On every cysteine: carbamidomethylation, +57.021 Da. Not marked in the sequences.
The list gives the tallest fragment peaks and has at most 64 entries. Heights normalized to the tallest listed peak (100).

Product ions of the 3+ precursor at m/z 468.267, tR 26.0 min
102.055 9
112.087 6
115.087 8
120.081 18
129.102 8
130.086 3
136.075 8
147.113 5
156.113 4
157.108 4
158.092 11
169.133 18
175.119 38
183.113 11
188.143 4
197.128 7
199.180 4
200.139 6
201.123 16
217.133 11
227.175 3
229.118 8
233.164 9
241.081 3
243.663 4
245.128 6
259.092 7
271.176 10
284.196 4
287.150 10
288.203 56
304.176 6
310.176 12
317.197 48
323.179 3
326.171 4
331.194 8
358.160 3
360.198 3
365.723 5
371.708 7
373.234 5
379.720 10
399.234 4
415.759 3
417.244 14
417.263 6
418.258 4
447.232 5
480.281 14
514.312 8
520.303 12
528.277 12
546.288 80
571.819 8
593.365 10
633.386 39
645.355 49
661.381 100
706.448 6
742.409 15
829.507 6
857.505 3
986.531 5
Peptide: LFRPFPVEEIR (0.99)
Mods: none; Molecular formula: C67H103N17O16; Calculated mass: 1401.7769 Da; Explained intensity: 75%; Bond coverage: 9 of 10; Source protein: Pyruvate synthase subunit PorA (Pyruvate oxidoreductasealpha chain) (POR) (Pyruvic-ferredoxin oxidoreductase subunit alpha) (COPRO5265_1197, B5Y9Q8); Residues: 296-306; Organism: Coprothermobacter proteolyticus; Observed mass: 1401.779 Da
Explained peaks: y(1) (175.119); y(2) (288.203); y(3) (417.244); y(4) (546.288); y(5) (645.355); y(5)²⁺ (323.179); y(6) (742.409); y(6)²⁺ (371.708); y(9)²⁺ (571.819); b(3) (417.263); b(4) (514.312); b(5) (661.381); b(5)²⁺ (331.194); b(6)²⁺ (379.720); b(7) (857.505); y(1)-H2O (157.108); y(1)-NH3 (158.092); y(2)-NH3 (271.176); y(3)-H2O (399.234); y(4)-H2O (528.277); a(2) (233.164); a(5) (633.386); a(7) (829.507); PV-CO internal (169.133); PV internal (197.128); VE-CO internal (201.123); PF-CO internal (217.133); VE internal (229.118); EE-H2O internal (241.081); PF internal (245.128); EE internal (259.092); FR internal (304.176); PVE internal (326.171); VEE internal (358.160); immonium E (102.055); immonium R-NH3 (112.087); immonium F (120.081)

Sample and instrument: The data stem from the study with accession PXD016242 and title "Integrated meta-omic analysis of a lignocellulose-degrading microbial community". Conditions of this sample: organism: SEM1b microbial consortium (Ruminiclostridium thermocellum, Coprothermobacter proteolyticus, Methanothermobacter thermautotrophicus and others); material: cells from culture; medium: spruce cellulose medium; time: 13 h. Protease used: trypsin. Spectra from Q Exactive, fragmentation method HCD.